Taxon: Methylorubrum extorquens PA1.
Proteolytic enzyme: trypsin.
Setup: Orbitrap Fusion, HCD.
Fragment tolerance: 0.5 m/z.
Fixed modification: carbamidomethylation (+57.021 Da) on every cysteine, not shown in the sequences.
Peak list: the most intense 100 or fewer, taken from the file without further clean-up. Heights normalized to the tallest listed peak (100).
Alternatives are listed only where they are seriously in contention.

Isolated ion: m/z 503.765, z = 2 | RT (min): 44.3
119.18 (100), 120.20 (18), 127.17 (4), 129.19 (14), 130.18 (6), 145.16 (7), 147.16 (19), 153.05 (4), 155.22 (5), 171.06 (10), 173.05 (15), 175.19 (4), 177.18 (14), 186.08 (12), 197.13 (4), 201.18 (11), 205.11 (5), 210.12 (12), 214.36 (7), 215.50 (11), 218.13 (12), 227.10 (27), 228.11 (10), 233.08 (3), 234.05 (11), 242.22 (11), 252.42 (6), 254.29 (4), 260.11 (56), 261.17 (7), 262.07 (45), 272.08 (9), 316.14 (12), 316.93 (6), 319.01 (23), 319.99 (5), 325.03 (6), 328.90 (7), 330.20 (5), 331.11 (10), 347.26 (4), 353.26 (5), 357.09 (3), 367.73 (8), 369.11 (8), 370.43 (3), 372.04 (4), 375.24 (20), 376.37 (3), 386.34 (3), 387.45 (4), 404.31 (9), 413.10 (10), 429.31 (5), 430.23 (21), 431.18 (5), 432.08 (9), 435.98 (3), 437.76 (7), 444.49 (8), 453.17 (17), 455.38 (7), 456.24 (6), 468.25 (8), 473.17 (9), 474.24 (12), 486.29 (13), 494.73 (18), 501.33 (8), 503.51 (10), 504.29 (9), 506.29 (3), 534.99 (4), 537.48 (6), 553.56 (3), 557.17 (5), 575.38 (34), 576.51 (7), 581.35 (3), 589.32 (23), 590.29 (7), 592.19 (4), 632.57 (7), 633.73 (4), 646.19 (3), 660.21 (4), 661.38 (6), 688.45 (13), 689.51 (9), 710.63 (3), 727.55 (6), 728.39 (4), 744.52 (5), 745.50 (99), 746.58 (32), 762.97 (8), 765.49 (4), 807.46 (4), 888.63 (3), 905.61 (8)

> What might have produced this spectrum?
- TCGLTVDLK	0.99

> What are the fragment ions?
129.19 y1-H2O, 147.16 y1, 234.05 a2, 242.22 y2-H2O, 260.11 y2, 262.07 b2, 319.01 b3, 375.24 y3, 376.37 y3 iso1, 432.08 b4, 474.24 y4, 494.73 p-H2O(2+), 575.38 y5, 576.51 y5 iso1, 688.45 y6, 745.50 y7, 746.58 y7 iso1